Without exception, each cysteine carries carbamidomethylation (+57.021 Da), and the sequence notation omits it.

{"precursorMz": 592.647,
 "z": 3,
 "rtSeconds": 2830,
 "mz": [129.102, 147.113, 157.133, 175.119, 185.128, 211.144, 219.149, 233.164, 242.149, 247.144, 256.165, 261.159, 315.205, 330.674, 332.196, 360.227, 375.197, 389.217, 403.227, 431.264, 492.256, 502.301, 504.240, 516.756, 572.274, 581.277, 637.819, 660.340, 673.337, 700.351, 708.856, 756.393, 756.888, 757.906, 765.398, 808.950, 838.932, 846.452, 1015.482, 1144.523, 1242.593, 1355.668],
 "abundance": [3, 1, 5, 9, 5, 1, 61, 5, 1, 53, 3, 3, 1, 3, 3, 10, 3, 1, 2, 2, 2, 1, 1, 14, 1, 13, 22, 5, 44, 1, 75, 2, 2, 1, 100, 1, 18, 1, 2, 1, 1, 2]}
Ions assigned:
y1 +R: 175.119
y3 +AE: 375.197
y4 +E: 504.240
y5 +R: 660.340
y5(2+): 330.674
y9(2+): 516.756
y10(2+) +E: 581.277
y11(2+) +L: 637.819
y12(2+) +A: 673.337
y13(2+) +A: 708.856
y14(2+) +L: 765.398
y15(2+) +F: 838.932
b2 +VF: 247.144
b3 +L: 360.227
b4 +A: 431.264
b5 +A: 502.301
y9-NH3: 1015.482
y10-NH3: 1144.523
y10-H2O(2+): 572.274
y14-H2O(2+): 756.393
y14-NH3(2+): 756.888
a2: 219.149
internal LA-CO: 157.133
internal LA: 185.128
internal FL-CO: 233.164
internal LAA: 256.165
internal FL: 261.159
internal FLA: 332.196
Interpretation: VFLAALEGSLDREAER
Confidence in the match: 99%
Modifications: none | Bond coverage: 11 of 15 | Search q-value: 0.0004

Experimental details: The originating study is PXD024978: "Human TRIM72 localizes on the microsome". Sampled organism(s): Homo sapiens. Streptactin affinity purification of 2xStrep-TRIM72 from HEK293T, Superose 6 SEC; microvesicle fraction lysed in SDS, FASP trypsin digest; nano-LC C18 Q Exactive top10 DDA; SEQUEST search of human UniProt. Sample conditions: strain: HEK293T; material: TRIM72-bound microvesicle fraction (size exclusion chromatography); genotype: overexpression of 2xStrep-tagged human TRIM72; time: 48 h after transfection; extract: streptactin affinity purification and size exclusion fraction, FASP digest. Cleavage enzyme: trypsin. The measurements used Q Exactive as the mass spectrometer and HCD for fragmentation.